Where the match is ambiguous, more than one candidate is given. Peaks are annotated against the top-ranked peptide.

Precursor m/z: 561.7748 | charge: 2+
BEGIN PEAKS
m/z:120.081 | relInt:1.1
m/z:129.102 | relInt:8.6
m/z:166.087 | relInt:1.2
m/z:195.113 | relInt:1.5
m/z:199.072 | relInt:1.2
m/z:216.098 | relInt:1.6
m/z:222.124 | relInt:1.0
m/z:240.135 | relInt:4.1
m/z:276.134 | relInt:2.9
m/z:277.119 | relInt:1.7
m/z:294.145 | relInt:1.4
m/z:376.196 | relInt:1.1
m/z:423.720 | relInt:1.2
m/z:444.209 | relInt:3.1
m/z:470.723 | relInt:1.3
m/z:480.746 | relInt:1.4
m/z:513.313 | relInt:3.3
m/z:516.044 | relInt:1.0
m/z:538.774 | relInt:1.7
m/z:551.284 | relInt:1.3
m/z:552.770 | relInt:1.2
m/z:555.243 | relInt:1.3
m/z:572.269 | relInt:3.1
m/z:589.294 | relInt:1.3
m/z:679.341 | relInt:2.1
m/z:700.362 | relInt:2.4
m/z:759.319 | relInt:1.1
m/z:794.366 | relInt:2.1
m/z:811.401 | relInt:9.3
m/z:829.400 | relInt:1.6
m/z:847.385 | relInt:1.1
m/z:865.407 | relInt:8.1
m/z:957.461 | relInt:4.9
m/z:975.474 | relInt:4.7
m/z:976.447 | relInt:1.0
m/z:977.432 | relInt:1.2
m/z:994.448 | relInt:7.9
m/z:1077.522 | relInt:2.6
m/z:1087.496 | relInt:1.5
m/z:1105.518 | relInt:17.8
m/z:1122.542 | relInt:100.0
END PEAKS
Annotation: 166.087 -> y1 | 294.145 -> y2 | 551.284 -> y4 | 679.341 -> y5 | 794.366 -> y6 | 865.407 -> y7 | 994.448 -> y8 | 444.209 -> b4 | 572.269 -> b5 | 700.362 -> b6 | 829.400 -> b7 | 957.461 -> b8 | 276.134 -> y2-H2O | 277.119 -> y2-NH3 | 976.447 -> y8-H2O | 240.135 -> b2-H2O | 555.243 -> b5-NH3 | 811.401 -> b7-H2O | 470.723 -> b8-NH3++ | 552.770 -> precursor-H2O++ | 1122.542 -> precursor | 120.081 -> immonium F
Best match: KEADQKEQF, very high, 99%
Modified residues: none; Formula: C48H75N13O18; Monoisotopic mass: 1121.5353 Da; Precursor mass error: -0.2 ppm; Bonds covered: 8 of 8; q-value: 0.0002; Protein: Fructose-2,6-bisphosphatase TIGAR (TIGAR, Q9NQ88); Organism: Homo sapiens; Precursor neutral mass: 1121.535 Da

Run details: The sample was sourced from Homo sapiens. Recorded for this sample: material: primary tumor tissue (colon); clinical group: colorectal signet ring cell carcinoma; extract: HLA class I peptides (W6/32 immunoprecipitation). The spectra come from peptides that were not subjected to protease digestion. MS used: Orbitrap Ascend.